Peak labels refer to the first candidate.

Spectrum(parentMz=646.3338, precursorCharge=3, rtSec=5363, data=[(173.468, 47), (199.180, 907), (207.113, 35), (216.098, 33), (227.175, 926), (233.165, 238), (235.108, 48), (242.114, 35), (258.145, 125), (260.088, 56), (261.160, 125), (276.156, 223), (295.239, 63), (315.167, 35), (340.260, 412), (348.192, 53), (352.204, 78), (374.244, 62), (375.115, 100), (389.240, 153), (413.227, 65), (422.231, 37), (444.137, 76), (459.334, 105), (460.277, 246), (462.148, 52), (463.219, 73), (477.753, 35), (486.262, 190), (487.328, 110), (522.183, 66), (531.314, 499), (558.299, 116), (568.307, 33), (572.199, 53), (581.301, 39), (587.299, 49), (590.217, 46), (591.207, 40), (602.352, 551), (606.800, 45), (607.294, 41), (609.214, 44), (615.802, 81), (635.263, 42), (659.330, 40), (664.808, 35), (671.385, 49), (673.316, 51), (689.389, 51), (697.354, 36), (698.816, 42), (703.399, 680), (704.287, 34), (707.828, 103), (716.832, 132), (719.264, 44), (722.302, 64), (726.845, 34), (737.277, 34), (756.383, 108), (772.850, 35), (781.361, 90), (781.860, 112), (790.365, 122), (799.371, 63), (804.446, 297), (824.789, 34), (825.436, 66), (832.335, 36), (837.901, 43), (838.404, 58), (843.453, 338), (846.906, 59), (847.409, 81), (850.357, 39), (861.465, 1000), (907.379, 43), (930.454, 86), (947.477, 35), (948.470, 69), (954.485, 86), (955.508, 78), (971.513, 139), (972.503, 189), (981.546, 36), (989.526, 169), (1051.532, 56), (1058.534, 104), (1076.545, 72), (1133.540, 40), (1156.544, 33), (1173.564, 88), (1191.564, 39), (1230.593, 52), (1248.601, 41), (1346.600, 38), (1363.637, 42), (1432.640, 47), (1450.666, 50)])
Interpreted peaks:
m/z 276.156: y2 +EK
m/z 389.240: y3 +I
m/z 460.277: y4 +A
m/z 531.314: y5 +A
m/z 602.352: y6 +A
m/z 703.399: y7 +T
m/z 352.204: y7 2+
m/z 804.446: y8 +T
m/z 861.465: y9 +G
m/z 989.526: y10 +Q
m/z 1248.601: y13 +GN(+0.98)S
m/z 1363.637: y14 +D
m/z 1450.666: y15 +S
m/z 799.371: y16 2+ +F
m/z 227.175: b2 +LL
m/z 340.260: b3 +L
m/z 487.328: b4 +F
m/z 689.389: b6 +SD
m/z 948.470: b9 +GN(+0.98)S
m/z 1133.540: b11 +QG
m/z 258.145: y2-H2O
m/z 843.453: y9-H2O
m/z 422.231: y9-H2O 2+
m/z 971.513: y10-H2O
m/z 972.503: y10-NH3
m/z 486.262: y10-H2O 2+
m/z 1230.593: y13-H2O
m/z 615.802: y13-H2O 2+
m/z 1346.600: y14-NH3
m/z 673.316: y14-H2O 2+
m/z 716.832: y15-H2O 2+
m/z 790.365: y16-H2O 2+
m/z 846.906: y17-H2O 2+
m/z 930.454: b9-H2O
m/z 199.180: a2
m/z 459.334: a4
m/z 207.113: FS-CO internal
m/z 216.098: SQ internal
m/z 233.165: LF-CO internal
m/z 235.108: FS internal
m/z 260.088: SDG internal
m/z 261.160: LF internal
m/z 315.167: TAAA internal
m/z 348.192: LFS internal
m/z 374.244: LLF internal
m/z 375.115: SDGN(+0.98) internal
m/z 463.219: LFSD internal
m/z 847.409: y17-H2O 2+ isotope
Leading candidate: LLLFSDGN(+0.98)SQGTTAAAIEK, high, 95%
Mods: deamidation on N8; Backbone bonds with an ion: 14 of 18; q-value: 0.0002; Precursor neutral mass: 1935.980 Da; Stretches of unproven order: G7-S9, E18-K19

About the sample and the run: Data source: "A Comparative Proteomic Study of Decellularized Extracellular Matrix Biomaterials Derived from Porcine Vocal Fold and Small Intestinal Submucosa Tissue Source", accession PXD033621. The material is from Sus scrofa. Conditions of this sample: material: small intestinal submucosa; treatment: decellularized (commercial). Proteolysis was carried out with trypsin. Instrument used: Orbitrap Fusion.